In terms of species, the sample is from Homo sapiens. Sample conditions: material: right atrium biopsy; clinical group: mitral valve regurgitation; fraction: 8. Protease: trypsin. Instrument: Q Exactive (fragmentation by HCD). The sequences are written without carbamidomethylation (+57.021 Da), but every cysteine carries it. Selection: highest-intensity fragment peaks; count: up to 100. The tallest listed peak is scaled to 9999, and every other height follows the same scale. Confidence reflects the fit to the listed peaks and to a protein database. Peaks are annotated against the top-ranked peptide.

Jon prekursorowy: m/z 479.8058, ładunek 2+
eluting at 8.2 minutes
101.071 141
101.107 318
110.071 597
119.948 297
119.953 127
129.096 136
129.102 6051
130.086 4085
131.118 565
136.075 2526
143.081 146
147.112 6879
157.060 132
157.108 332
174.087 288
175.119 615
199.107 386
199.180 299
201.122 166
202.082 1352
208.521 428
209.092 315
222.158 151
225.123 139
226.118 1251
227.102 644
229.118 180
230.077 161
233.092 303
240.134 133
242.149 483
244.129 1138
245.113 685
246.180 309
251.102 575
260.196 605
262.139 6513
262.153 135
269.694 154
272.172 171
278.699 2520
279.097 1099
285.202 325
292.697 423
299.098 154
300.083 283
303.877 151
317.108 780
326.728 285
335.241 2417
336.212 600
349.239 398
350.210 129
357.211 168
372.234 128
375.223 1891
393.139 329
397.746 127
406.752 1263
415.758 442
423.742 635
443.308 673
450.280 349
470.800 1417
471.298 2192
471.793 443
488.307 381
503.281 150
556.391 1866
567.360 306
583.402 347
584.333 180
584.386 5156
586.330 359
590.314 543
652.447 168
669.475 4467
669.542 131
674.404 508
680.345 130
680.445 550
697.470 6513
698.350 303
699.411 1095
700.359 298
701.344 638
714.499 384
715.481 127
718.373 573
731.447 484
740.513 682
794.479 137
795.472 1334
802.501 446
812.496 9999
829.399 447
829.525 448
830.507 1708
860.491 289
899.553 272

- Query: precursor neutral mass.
  Neutral mass = 2 × (m/z − 1.00728) = 957.597 Da.

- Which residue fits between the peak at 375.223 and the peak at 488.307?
  Here the gap is 113.084, a match for leucine or isoleucine (L/I) with its residue mass of 113.084.

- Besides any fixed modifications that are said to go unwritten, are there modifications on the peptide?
  No, none to report.

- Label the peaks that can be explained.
  147.112 -> y1 | 262.139 -> y2 | 375.223 -> y3 | 488.307 -> y4 | 674.404 -> y6 | 802.501 -> y7 | 285.202 -> b2 | 372.234 -> b3 | 471.298 -> b4 | 584.386 -> b5 | 292.697 -> b5^2 | 697.470 -> b6 | 349.239 -> b6^2 | 812.496 -> b7 | 406.752 -> b7^2 | 129.102 -> y1-18 | 130.086 -> y1-17 | 244.129 -> y2-18 | 245.113 -> y2-17 | 357.211 -> y3-18 | 567.360 -> b5-17 | 680.445 -> b6-17 | 794.479 -> b7-18 | 795.472 -> b7-17 | 397.746 -> b7-18^2 | 443.308 -> a4 | 556.391 -> a5 | 669.475 -> a6 | 470.800 -> precursor-18^2 | 201.122 -> internal LD-28 | 229.118 -> internal LD | 101.107 -> immonium K

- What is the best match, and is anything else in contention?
  RKSVLLDK
Confidence: very high, 99%

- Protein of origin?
  Collagen alpha-3(VI) chain (COL6A3, P12111), residues 2465 to 2472.

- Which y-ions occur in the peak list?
  y1, y2, y3, y4, y6 and y7.